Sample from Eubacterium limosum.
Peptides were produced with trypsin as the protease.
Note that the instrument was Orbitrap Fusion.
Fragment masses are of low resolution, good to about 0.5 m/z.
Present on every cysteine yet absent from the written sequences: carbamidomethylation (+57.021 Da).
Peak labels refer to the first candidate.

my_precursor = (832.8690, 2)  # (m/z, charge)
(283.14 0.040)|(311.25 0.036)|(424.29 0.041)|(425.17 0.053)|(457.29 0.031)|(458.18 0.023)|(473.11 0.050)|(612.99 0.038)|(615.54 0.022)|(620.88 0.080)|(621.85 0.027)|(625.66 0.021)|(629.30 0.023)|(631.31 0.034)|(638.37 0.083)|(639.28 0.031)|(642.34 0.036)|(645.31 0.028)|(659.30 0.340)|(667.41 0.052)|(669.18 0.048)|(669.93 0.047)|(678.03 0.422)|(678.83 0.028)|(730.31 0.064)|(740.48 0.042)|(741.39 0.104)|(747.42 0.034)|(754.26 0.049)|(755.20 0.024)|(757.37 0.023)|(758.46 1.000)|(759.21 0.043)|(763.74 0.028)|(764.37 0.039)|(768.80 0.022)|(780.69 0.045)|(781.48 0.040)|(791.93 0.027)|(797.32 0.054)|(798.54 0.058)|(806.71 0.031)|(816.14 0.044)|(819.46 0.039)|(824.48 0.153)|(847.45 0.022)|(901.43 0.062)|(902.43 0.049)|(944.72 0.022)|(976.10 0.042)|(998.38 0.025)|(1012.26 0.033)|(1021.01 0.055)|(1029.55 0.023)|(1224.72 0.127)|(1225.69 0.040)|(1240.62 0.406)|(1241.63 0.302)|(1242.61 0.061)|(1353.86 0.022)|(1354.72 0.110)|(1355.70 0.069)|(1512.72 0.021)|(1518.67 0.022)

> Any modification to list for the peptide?
Modifications to report: none.

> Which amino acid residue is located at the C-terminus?
That is lysine (K).

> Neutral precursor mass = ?
1663.723 Da. Working: subtract the proton mass 1.00728 from the m/z, then multiply by 2.

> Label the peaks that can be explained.
mz,ion
283.14,a2
311.25,b2
424.29,y3
425.17,b3
620.88,y10(2+)
667.41,y5
678.03,y11(2+)
747.42,b6-NH3
754.26,y6
755.20,y6 iso1
764.37,b6
901.43,y7
998.38,b8
1029.55,y8
1224.72,b10-NH3
1225.69,b10-NH3 iso1
1240.62,y10
1354.72,y11
1355.70,y11 iso1
1518.67,b12

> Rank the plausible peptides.
YFNPNQFSNEYNK, 0.99

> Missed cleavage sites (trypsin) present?
Missed cleavages: none.

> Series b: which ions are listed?
b2, b3, b6, b8 and b12.